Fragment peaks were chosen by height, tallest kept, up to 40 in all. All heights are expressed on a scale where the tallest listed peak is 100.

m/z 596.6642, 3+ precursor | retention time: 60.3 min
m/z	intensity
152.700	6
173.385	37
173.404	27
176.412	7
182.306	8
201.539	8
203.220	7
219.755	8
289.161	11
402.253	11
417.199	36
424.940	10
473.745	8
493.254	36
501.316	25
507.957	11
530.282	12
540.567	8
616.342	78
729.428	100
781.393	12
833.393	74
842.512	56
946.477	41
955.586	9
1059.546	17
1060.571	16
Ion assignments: 289.161 y2 | 402.253 y3 | 501.316 y4 | 616.342 y5 | 729.428 y6 | 842.512 y7 | 955.586 y8 | 493.254 b4 | 833.393 b7 | 417.199 b7 2+ | 946.477 b8 | 473.745 b8 2+ | 1059.546 b9 | 530.282 b9 2+
ID: HQVQPNELLIDVLNR
Estimated probability: 0.99
Lower-ranked matches: none found
PTMs: none
Formula: C78H130N24O24
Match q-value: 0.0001
Protein match: Putative formate dehydrogenase (FEAC_13830, A0A0D8FUU6)
Position in protein: 14-28

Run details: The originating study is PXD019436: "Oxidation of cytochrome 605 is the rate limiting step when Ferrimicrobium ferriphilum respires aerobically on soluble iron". Source organism: Ferrimicrobium acidiphilum DSM 19497. Sample conditions: run type: fraction series; strain: DSM 19497; material: cells; fraction: basic reverse phase fraction 12. The proteins were cleaved with trypsin. Tandem mass spectra were obtained on Orbitrap Fusion by means of HCD fragmentation.